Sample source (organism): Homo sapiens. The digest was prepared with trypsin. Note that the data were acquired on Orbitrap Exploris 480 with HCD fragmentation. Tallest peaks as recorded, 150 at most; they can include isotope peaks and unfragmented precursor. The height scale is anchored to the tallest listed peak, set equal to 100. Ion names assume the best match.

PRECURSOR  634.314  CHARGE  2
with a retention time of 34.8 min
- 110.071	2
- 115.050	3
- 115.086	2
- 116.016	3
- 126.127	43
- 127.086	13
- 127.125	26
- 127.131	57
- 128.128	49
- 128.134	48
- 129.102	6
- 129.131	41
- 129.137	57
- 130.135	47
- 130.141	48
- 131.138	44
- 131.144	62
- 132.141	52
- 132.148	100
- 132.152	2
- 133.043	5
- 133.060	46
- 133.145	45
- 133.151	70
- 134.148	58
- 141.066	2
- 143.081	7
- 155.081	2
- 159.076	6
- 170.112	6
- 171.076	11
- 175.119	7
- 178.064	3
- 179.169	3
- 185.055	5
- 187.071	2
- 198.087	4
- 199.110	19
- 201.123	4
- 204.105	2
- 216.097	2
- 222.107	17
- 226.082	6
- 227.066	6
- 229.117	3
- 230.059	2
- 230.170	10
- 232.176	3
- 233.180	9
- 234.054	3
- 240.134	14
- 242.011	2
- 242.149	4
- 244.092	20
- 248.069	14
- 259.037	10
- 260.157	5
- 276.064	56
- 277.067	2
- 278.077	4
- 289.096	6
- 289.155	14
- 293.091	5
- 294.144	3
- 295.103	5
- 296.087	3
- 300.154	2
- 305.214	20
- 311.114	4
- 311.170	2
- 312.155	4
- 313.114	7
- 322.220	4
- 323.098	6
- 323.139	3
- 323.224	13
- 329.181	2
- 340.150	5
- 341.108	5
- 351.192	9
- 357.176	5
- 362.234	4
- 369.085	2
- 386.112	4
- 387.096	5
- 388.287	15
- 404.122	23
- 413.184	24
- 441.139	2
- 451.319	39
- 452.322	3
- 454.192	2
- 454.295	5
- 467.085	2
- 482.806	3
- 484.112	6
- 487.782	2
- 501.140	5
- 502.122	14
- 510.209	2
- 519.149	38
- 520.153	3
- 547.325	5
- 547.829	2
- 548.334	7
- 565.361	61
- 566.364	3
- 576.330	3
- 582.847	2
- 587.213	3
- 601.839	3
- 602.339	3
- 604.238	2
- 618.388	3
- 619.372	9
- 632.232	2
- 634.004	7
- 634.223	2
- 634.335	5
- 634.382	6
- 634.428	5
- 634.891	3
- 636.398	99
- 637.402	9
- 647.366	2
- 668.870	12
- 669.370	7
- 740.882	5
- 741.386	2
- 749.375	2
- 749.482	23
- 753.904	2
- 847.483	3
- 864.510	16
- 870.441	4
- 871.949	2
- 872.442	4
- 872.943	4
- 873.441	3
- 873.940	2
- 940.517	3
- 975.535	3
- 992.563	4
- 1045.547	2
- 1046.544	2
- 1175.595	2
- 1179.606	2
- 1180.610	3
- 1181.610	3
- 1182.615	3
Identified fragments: y1 +K(tmtpro) at 451.319 | y2 +N at 565.361 | y3 +A at 636.398 | y4 +I at 749.482 | y5 +D at 864.510 | y6 +Q at 992.563 | b2 +DC(cam) at 276.064 | b3 +Q at 404.122 | b4 +D at 519.149 | b5 +I at 632.232 | y2-NH3 at 548.334 | y3-H2O at 618.388 | y3-NH3 at 619.372 | y5-NH3 at 847.483 | y6-NH3 at 975.535 | y6-H2O++ at 487.782 | b3-H2O at 386.112 | b3-NH3 at 387.096 | b4-H2O at 501.140 | b4-NH3 at 502.122 | a2 at 248.069 | a5 at 604.238 | internal-DI-CO at 201.123 | internal-QD-CO at 216.097 | internal-DI at 229.117 | internal-QD at 244.092 | internal-C(cam)Q at 289.096 | internal-DIA at 300.154 | internal-QDI at 357.176 | Imm-C(cam) at 133.043 | tag ion at 305.214 | reporter ion at 126.127 | reporter ion at 127.125 | reporter ion at 127.131 | reporter ion at 128.128 | reporter ion at 128.134 | reporter ion at 129.131 | reporter ion at 129.137 | reporter ion at 130.135 | reporter ion at 130.141 | reporter ion at 131.138 | reporter ion at 131.144 | reporter ion at 132.141 | reporter ion at 132.148 | reporter ion at 132.152 | reporter ion at 133.145 | reporter ion at 133.151 | reporter ion at 134.148 | b2 isotope at 277.067 | y1 isotope at 452.322 | b4 isotope at 520.153 | y2 isotope at 566.364 | y3 isotope at 637.402
What it could be:
#1 DC(cam)QDIANK(tmtpro) | 99%
Molecular formula: C45[13C]7H87N13[15N]2O19S
Matched intensity: 72%
Observed mass: 1266.613 Da
Order not fixed by the main ion series: D1-C2